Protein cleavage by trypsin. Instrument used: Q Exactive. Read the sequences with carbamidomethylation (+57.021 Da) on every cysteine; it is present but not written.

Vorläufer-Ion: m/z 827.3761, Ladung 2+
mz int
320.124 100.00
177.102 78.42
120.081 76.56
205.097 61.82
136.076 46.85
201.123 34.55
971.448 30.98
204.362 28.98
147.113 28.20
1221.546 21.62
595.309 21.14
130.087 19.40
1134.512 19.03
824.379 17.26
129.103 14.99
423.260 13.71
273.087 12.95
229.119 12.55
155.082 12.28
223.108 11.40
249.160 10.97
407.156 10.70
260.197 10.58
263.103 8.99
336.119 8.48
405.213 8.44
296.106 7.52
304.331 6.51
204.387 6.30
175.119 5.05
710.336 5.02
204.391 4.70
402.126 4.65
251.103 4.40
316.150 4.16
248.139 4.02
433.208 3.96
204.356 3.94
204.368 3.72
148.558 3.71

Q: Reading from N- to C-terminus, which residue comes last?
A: It is lysine (K).

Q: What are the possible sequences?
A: GFDLSYFNDGDYIK
Confidence in the match: confident, 99%
Alternatives: none

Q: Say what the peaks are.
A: 147.113 (y1) | 260.197 (y2) | 423.260 (y3) | 595.309 (y5) | 710.336 (y6) | 824.379 (y7) | 971.448 (y8) | 1134.512 (y9) | 1221.546 (y10) | 205.097 (b2) | 320.124 (b3) | 433.208 (b4) | 129.103 (y1-18) | 130.087 (y1-17) | 177.102 (a2) | 405.213 (a4) | 201.123 (internal-LS) | 223.108 (internal-SY-28) | 229.119 (internal-DL) | 251.103 (internal-SY) | 263.103 (internal-FD) | 316.150 (internal-DLS) | 336.119 (internal-GDY) | 402.126 (internal-NDGD) | 120.081 (imm(F)) | 136.076 (imm(Y))